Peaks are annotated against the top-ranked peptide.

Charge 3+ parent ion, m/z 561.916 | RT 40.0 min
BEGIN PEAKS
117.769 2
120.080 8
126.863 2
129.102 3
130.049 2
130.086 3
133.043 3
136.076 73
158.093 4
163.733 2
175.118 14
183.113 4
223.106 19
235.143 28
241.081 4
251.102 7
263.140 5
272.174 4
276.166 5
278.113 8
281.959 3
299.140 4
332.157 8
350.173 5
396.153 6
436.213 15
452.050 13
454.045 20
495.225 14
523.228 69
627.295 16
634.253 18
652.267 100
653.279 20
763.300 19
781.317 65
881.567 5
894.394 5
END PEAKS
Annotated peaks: 133.043 = imm(C(cam)); 136.076 = imm(Y); 158.093 = y1-NH3; 175.118 = y1; 223.106 = int(YS-CO); 235.143 = a2; 251.102 = int(YS); 263.140 = b2; 276.166 = y2; 278.113 = int(YN); 332.157 = b3-H2O; 350.173 = b3; 495.225 = b4-H2O; 523.228 = y4; 634.253 = y5-H2O; 652.267 = y5; 763.300 = y6-H2O; 781.317 = y6; 894.394 = y7
Possible sequences:
1) VYSYYNLEESC[+57.0215]TR (99%)
Share of listed intensity explained: 78%
Source protein: Complement C3 (C3, P01027)
Position in protein: 1479-1491
Measured neutral mass: 1682.726 Da

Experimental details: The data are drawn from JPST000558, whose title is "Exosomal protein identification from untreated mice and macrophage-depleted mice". The sample comes from Mus musculus. Conditions of this sample: material: plasma-derived exosomes; treatment: untreated. Cleaved with trypsin. Mass spectrometer used: Q Exactive.